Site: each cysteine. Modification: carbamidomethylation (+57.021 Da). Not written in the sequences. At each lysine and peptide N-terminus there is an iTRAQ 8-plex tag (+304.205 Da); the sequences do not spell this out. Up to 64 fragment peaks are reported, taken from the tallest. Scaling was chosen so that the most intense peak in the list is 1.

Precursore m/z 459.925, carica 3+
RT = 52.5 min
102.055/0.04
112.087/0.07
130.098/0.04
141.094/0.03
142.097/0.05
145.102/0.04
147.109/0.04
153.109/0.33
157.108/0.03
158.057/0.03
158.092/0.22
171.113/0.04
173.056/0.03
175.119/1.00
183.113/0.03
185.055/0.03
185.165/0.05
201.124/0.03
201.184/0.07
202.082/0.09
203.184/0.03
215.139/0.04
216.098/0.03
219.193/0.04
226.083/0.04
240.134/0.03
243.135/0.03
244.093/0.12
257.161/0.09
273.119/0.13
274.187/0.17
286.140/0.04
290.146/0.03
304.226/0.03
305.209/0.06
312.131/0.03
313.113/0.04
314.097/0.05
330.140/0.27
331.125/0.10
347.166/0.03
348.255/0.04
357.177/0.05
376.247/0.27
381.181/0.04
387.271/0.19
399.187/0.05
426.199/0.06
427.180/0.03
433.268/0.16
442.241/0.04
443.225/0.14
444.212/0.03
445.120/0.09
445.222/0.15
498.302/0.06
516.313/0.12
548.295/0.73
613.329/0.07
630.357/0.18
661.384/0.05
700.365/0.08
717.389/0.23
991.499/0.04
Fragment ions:
102.055 → imm(E)
112.087 → imm(R-NH3)
157.108 → y1-H2O
158.092 → y1-NH3
173.056 → internal-GD
175.119 → y1
183.113 → internal-LS-H2O
201.124 → internal-LS
202.082 → internal-SN
215.139 → internal-EL-CO
216.098 → internal-NE-CO
226.083 → internal-NE-H2O
243.135 → internal-EL
244.093 → internal-NE
257.161 → y2-NH3
274.187 → y2
286.140 → internal-GDL
305.209 → tag ion
313.113 → internal-SNE-H2O
331.125 → internal-SNE
348.255 → a1
357.177 → internal-NEL
376.247 → b1
387.271 → y3
433.268 → b2
444.212 → internal-LSNE
498.302 → y4-H2O
516.313 → y4
548.295 → b3
613.329 → y5-NH3
630.357 → y5
661.384 → b4
700.365 → y6-NH3
717.389 → y6
991.499 → b7
Top candidate: AGDLSNELVR
Estimated confidence: 99%
Chemical formula: C51[13C]7H100N17[15N]O20; Monoisotopic mass: 1376.7566 Da; Cleavages seen: 9 of 9; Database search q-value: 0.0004; Precursor neutral mass: 1376.753 Da; Residues the ladder does not order: none

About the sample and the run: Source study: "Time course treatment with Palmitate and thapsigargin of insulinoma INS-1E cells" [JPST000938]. The biological source of the sample is Rattus rattus. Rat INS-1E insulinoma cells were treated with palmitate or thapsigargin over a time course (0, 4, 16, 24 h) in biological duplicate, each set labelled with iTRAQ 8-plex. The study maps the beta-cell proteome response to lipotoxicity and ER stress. Experimental condition: material: INS-1E insulinoma cells; strain: INS-1E. The enzyme used for digestion was trypsin. These are HCD spectra acquired on LTQ Orbitrap Velos.